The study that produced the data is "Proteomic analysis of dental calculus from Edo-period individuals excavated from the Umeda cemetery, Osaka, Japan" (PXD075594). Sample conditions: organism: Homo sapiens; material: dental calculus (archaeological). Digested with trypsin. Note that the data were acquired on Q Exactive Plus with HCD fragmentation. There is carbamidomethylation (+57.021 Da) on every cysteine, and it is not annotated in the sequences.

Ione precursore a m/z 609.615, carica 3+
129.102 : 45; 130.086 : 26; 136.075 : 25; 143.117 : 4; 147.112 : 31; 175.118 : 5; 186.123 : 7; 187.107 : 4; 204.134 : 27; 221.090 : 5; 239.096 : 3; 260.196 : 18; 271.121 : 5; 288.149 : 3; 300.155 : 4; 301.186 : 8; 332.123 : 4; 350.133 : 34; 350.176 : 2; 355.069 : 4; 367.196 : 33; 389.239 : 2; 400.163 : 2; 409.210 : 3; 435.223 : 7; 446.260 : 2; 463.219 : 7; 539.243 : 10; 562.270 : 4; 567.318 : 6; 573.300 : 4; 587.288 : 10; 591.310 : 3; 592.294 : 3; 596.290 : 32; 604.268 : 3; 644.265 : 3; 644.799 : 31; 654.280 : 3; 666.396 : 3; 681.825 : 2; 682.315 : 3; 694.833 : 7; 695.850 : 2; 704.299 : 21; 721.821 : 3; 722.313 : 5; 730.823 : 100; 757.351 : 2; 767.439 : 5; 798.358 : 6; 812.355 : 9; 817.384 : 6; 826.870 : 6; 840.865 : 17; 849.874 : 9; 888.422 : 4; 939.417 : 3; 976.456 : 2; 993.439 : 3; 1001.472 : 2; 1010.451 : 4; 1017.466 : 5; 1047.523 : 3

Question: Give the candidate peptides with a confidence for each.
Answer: MRQ[+0.9840]ASEIAERDGDYGK (high)

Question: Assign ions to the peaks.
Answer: 129.102 y1-18, 130.086 y1-17, 136.075 immonium Y, 147.112 y1, 186.123 y2-18, 187.107 y2-17, 204.134 y2, 221.090 int(YG), 271.121 b2-17, 288.149 b2, 367.196 y3, 400.163 b3-17, 539.243 y5, 562.270 y10^2, 587.288 b10^2, 644.799 b11^2, 704.299 b6, 721.821 b13-18^2, 722.313 b13-17^2, 730.823 b13^2, 812.355 b14^2, 817.384 b7, 840.865 b15^2, 888.422 b8, 939.417 y8, 1010.451 y9, 1017.466 b9

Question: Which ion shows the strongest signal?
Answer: The peak at m/z 730.823 is b13^2: the first 13 residues (MRQASEIAERDGD), charge 2+.

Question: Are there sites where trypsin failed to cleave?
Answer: Uncut after R2 and R10; total 2.

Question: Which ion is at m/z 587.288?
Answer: You are looking at b10^2 at m/z 587.288, which corresponds to the first 10 residues (MRQASEIAER), charge 2+.